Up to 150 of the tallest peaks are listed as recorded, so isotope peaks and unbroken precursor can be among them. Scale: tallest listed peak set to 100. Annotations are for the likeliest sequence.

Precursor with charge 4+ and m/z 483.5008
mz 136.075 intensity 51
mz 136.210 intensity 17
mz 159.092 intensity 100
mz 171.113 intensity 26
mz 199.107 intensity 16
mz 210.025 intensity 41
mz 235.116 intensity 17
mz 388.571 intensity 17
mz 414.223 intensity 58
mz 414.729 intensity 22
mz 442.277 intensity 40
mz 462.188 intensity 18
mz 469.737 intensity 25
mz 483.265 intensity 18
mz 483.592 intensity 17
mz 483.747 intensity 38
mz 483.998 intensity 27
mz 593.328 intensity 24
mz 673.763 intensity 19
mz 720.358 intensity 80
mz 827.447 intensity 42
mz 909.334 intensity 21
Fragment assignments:
159.092  immonium W
414.223  y7++
136.075  immonium Y
827.447  y7
442.277  b4
171.113  internal PT-CO
593.328  y5
414.729  y7++ iso1
235.116  internal PH
199.107  internal PT
Proposed peptide: RVVSYDWPTPHFDALK (strong, 90%)
Elemental formula: C91H131N23O24 | Calculated monoisotopic mass: 1929.9737 Da | Intensity explained: 54% | Cleavages seen: 3 of 15 | Observed mass: 1929.974 Da | Order not shown by the fragments: R1-S4, Y5-T9, P10-H11, F12-K16

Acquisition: Organisms in this study: Leishmania tarentolae and Trypanosoma cruzi cruzi. The enzyme used for digestion was trypsin. Measured on Q Exactive.